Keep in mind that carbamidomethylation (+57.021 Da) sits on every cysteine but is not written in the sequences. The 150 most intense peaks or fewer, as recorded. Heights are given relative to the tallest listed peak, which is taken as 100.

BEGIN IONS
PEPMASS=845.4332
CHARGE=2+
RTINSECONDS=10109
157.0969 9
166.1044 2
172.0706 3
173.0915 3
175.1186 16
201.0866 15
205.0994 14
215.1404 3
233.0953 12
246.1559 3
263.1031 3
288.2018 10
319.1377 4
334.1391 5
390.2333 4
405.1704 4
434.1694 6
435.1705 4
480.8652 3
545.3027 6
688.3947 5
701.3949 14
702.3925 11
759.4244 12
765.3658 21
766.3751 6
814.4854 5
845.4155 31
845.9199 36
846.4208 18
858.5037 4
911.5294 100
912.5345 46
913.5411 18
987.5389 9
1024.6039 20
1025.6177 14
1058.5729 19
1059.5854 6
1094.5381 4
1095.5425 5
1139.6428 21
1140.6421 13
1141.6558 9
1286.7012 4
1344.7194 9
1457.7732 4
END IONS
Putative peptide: TMNGFDLPIGVQELR 99%
Mods: none
Chemical formula: C74H120N20O23S
Error: -2.2 ppm
Explained intensity: 57%
Protein's organism: Pseudomonas aeruginosa
Neutral mass: 1688.852 Da
Peak labels: 157.0969: internal-GV, 172.0706: internal-NG, 175.1186: y1+, 205.0994: a2+, 233.0953: b2+, 263.1031: internal-FD, 288.2018: y2+, 319.1377: a3+, 434.1694: internal-NGFD, 545.3027: y4+, 701.3949: y6+, 702.3925: y6+ iso1, 814.4854: y7+, 911.5294: y8+, 912.5345: y8+ iso1, 913.5411: y8+ iso2, 1024.6039: y9+, 1139.6428: y10+, 1140.6421: y10+ iso1, 1286.7012: y11+, 1457.7732: y13+
Likely co-fragmented peptide: AEVDFAAEVAAQVAATK [z=2] - 201.0866: b2+, 390.2333: y4+, 688.3947: y7+, 858.5037: y9+, 987.5389: y10+

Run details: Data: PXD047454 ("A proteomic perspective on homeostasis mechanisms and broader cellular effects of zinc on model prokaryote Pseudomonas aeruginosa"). Sampled organism(s): Pseudomonas aeruginosa PAO1. Sample conditions: material: cells; medium: M9 minimal medium; time: 16 h (mid-log phase). The sample was digested using trypsin. The instrument was Q Exactive.